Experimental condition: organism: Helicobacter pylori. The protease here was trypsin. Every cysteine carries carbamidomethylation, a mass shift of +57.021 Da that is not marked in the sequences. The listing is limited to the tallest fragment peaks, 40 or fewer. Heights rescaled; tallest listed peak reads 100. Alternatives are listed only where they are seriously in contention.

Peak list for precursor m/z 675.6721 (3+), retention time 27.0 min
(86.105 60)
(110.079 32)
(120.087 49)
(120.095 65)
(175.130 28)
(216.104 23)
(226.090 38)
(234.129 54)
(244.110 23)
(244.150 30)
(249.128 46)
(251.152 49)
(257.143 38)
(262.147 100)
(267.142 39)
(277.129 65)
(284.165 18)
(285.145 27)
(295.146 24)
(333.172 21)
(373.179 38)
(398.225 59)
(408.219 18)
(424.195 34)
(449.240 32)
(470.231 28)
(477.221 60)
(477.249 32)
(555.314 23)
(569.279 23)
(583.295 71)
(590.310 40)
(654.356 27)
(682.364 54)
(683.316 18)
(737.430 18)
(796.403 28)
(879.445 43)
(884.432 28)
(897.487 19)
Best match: IHFNATNTLEFFLSQDK
Match confidence: 0.90
Formula: C93H137N23O28
Calculated mass: 2024.0003 Da
Explained intensity: 33%
Bond coverage: 7 of 16
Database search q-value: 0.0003
Organism: Helicobacter pylori
Order not fixed by the main ion series: I1-H2, N4-A5, T6-E10, S14-Q15, D16-K17
Fragment assignments: 251.15 is b2, 262.15 is y2, 373.18 is y3-NH3, 398.23 is b3, 408.22 is internal FFL, 477.22 is y4, 583.30 is b5, 590.31 is y5, 879.45 is y15-NH3 2+, 884.43 is y7